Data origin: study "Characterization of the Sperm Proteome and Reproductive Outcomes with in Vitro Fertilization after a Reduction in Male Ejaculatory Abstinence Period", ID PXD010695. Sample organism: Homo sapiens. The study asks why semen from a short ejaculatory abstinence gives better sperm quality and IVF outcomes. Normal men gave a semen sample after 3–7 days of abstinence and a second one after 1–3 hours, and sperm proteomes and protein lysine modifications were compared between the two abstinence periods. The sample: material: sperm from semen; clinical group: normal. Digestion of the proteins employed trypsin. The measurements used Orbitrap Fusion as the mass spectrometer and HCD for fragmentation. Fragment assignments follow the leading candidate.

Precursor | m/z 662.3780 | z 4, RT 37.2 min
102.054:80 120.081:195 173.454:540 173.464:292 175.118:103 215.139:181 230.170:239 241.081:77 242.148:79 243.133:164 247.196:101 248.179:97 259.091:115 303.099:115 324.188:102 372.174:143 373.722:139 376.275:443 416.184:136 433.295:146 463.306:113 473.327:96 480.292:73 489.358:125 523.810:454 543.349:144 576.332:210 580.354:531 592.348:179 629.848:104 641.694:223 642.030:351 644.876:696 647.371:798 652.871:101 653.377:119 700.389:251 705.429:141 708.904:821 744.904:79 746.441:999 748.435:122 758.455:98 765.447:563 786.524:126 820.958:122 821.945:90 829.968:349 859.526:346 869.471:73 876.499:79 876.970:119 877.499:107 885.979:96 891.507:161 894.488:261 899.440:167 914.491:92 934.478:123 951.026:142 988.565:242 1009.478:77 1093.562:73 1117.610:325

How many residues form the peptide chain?
19 amino acid residues.

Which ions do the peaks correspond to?
  102.054 imm. E
  120.081 imm. F
  215.139 int. LE-CO
  230.170 intact tag
  241.081 int. EE-H2O
  242.148 int. LQ
  243.133 int. LE
  259.091 int. EE
  372.174 int. LEE
  376.275 y1+
  480.292 y6++
  523.810 y7++
  576.332 b3+
  580.354 y8++
  644.876 y9++
  647.371 b4+
  700.389 y10-NH3++
  708.904 y10++
  746.441 b5+
  765.447 y11++
  820.958 y12-H2O++
  829.968 y12++
  859.526 b6+
  885.979 y13-NH3++
  894.488 y13++
  951.026 y14++
  988.565 b7+
  1117.610 b8+

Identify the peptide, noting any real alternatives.
[TMT6plex]-FQAAVLEELQELSNEALRK[TMT6plex]
Match probability: 0.98

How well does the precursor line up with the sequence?
The calculated m/z comes out at 662.3771, for an error of +1.3 ppm.

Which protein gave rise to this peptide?
F-actin-capping protein subunit alpha-3 (CAPZA3, Q96KX2), residues 236 to 254.

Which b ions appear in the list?
b3, b4, b5, b6, b7 and b8.

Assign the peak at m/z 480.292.
The peak at m/z 480.292 belongs to y6++, i.e. the last 6 residues (NEALRK), charge 2+.